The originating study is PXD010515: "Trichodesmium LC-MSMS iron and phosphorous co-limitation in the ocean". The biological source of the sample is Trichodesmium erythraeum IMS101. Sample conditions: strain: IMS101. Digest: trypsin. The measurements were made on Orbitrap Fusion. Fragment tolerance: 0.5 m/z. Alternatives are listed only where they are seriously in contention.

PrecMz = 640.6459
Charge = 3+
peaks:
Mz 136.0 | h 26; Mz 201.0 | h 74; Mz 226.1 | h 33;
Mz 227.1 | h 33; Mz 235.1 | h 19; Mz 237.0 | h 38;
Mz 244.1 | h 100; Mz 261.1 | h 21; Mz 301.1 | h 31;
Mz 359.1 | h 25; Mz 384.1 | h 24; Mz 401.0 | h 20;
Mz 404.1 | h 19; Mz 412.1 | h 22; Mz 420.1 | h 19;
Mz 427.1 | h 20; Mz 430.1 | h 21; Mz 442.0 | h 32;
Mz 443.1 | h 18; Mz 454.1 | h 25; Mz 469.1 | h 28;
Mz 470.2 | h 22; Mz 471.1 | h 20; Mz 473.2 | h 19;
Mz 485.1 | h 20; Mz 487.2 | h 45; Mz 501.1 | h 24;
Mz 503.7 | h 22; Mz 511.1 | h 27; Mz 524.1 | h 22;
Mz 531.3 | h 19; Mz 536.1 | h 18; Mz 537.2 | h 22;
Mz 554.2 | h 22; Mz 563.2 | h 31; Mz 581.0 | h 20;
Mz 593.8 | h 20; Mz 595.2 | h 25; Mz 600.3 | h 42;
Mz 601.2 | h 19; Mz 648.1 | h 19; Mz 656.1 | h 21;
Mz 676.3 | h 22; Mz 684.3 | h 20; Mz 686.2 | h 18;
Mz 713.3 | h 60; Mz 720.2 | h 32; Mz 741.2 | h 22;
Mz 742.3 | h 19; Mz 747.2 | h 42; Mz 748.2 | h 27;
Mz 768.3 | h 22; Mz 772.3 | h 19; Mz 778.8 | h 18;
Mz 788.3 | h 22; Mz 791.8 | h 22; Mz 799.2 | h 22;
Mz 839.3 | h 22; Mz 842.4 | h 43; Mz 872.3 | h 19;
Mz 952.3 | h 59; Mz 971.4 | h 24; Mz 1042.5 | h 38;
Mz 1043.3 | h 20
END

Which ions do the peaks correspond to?
244.1  y2 +PK
359.1  y3 +D
487.2  y4 +Q
600.3  y5 +L
713.3  y6 +L
842.4  y7 +E
971.4  y8 +E
1042.5  y9 +A
839.3  b15^2+
226.1  y2-H2O
676.3  b6-H2O
747.2  b7-H2O
595.2  b11-H2O^2+
772.3  b14-H2O^2+
237.0  a2
136.0  Y immonium
601.2  y5 13C
1043.3  y9 13C

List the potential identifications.
TYAEDNALAEELLQDPK (almost certain, 99%)

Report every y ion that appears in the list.
y2, y3, y4, y5, y6, y7, y8 and y9.

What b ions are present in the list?
b15.

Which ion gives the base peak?
At m/z 244.1 the ion is y2, which denotes the last 2 residues (PK), charge 1+.

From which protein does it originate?
Anthranilate synthase component 1 (trpE, Q10Y36), residues 331 to 347.